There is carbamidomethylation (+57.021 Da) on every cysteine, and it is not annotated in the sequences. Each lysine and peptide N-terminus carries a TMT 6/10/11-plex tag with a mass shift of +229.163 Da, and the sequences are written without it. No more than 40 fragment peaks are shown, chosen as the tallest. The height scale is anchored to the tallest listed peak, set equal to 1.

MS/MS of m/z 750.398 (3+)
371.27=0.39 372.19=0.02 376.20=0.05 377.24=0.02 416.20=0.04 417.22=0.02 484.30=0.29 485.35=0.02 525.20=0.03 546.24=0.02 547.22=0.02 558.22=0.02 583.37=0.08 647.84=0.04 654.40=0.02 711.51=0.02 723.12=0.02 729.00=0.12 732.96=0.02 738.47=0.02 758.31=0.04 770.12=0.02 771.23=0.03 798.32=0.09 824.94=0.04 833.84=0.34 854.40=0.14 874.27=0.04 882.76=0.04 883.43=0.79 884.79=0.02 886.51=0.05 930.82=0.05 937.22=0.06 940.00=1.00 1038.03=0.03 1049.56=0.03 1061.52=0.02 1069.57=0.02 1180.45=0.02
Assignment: TQVTVQYMQDN[+0.9840]GAVIPVR 0.85 or TQVTVQYMQ[+0.9840]DNGAVIPVR 0.10
Localization is not certain.
PTMs: deamidation on N11; Monoisotopic mass: 2248.1725 Da; Explained intensity: 79%; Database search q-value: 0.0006; From protein: S-adenosylmethionine synthase isoform type-1 (Mat1a, Q91X83); Protein's organism: Mus musculus
Ion assignments, taking the likeliest candidate: y3 371.27, y4 484.30, y5 583.37, y6 654.40, y7 711.51, y10 1069.57, b5 758.31, b6 886.51, b7 1049.56, b8 1180.45, b12 2+ 798.32, b13 2+ 833.84, b14 2+ 883.43, b15 2+ 940.00, b17 2+ 1038.03, b13-H2O 2+ 824.94, y3 isotope 372.19, y4 isotope 485.35

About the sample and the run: Taxon: Mus musculus. Proteins were cut into peptides with trypsin. The peptide ions were fragmented by CID; the mass spectrometer was Orbitrap Fusion Lumos. Low-resolution MS/MS; allow 0.5 m/z on fragment masses.